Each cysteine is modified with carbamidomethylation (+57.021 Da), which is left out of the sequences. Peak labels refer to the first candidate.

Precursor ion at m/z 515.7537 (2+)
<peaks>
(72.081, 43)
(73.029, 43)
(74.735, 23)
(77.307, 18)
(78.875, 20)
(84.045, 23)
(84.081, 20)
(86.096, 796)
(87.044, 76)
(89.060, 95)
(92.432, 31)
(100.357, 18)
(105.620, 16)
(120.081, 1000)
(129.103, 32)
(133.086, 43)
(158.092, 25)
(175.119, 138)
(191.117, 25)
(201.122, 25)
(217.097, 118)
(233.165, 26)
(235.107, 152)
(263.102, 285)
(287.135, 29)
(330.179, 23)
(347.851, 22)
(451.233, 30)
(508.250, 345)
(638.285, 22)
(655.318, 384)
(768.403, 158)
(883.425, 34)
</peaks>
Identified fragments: 84.045: Imm-E-18; 86.096: Imm-L/I; 120.081: Imm-F; 158.092: y1-17; 175.119: y1; 235.107: a2; 263.102: b2; 287.135: y2-17; 451.233: y3; 508.250: y4; 655.318: y5; 768.403: y6; 883.425: y7
Interpretation: FDLFGFER
Confidence: firm, 99%
PTMs: none | Bonds covered: 6 of 7 | Residues whose order the peaks leave open: F6-E7

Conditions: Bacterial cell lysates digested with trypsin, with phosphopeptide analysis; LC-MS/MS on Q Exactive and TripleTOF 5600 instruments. The sample: organism: Helicobacter pylori. The proteins underwent trypsin digestion.